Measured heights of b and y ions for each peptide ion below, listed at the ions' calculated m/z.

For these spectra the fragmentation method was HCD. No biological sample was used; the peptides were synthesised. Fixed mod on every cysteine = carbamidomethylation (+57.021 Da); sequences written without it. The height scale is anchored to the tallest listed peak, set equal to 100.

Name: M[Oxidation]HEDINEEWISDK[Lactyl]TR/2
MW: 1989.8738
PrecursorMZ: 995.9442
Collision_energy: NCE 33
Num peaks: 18
175.119 34 y1
285.102 59 b2
414.144 26 b3
476.283 53 y3
529.171 47 b4
591.310 13 y4
642.255 10 b5
678.342 72 y5
791.426 37 y6
922.427 27 y14^2+
977.505 54 y7
1014.383 13 b8
1106.548 38 y8
1235.590 41 y9
1349.633 100 y10
1462.717 45 y11
1577.744 57 y12
1706.787 60 y13

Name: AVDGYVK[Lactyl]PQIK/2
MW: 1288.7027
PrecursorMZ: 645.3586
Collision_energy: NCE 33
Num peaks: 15
147.113 9 y1
171.113 22 b2
260.197 8 y2
286.140 6 b3
343.161 4 b4
388.255 3 y3
392.750 2 y6^2+
474.282 1 y7^2+
485.308 100 y4
506.225 6 b5
685.424 40 y5
784.493 30 y6
947.556 8 y7
1004.578 16 y8
1119.604 34 y9

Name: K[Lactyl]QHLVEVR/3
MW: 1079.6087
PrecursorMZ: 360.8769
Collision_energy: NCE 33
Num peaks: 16
175.119 69 y1
233.624 6 b3^2+
251.653 1 y4^2+
274.187 100 y2
290.166 1 b4^2+
329.182 12 b2
376.724 11 y6^2+
403.230 75 y3
466.241 74 b3
502.298 85 y4
579.325 8 b4
615.382 53 y5
678.393 1 b5
752.441 5 y6
807.436 1 b6
880.500 1 y7